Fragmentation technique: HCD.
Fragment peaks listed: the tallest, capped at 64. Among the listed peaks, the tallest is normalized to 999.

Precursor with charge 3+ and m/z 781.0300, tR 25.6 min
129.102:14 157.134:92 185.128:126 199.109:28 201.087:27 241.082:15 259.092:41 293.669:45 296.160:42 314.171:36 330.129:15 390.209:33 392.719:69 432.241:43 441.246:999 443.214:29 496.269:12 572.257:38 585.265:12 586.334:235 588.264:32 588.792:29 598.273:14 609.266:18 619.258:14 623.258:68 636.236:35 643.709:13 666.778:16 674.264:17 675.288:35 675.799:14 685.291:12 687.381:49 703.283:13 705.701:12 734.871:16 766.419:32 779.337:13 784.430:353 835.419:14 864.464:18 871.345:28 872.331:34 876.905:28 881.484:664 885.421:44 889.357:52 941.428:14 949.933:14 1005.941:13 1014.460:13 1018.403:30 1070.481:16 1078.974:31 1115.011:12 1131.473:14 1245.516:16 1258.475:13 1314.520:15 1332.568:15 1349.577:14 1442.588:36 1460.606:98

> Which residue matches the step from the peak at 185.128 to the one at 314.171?
The gap is 129.043, which matches glutamate (E), residue mass 129.043.

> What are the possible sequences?
- LAEEEGEDKEDSQPPTPVSQR (99%)

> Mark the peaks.
157.134 = a2+; 185.128 = b2+; 199.109 = internal PT; 201.087 = internal AE; 241.082 = internal EE-H2O; 259.092 = internal EE; 293.669 = y5++; 296.160 = b3-H2O+; 314.171 = b3+; 330.129 = internal AEE; 390.209 = y3+; 392.719 = y7++; 432.241 = y8-H2O++; 441.246 = y8++; 443.214 = b4+; 496.269 = y9-H2O++; 572.257 = b5+; 586.334 = y5+; 623.258 = b11++; 666.778 = b12++; 687.381 = y6+; 734.871 = y13++; 766.419 = y7-H2O+; 779.337 = b14++; 784.430 = y7+; 864.464 = y8-NH3+; 876.905 = y16-NH3++; 881.484 = y8+; 885.421 = y16++; 941.428 = y17-NH3++; 949.933 = y17++; 1005.941 = y18-NH3++; 1014.460 = y18++; 1070.481 = y19-NH3++; 1078.974 = y19++; 1245.516 = b11+; 1314.520 = b12-H2O+; 1442.588 = b13-H2O+; 1460.606 = b13+

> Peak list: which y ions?
y3, y5, y6, y7, y8, y13, y16, y17, y18 and y19.

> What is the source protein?
Zinc finger protein ubi-d4 (DPF2, Q92785), residues 233 to 253.

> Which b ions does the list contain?
b2, b3, b4, b5, b11, b12, b13 and b14.

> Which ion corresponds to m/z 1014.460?
What appears at m/z 1014.460 is y18++, namely the last 18 residues (EEGEDKEDSQPPTPVSQR), charge 2+.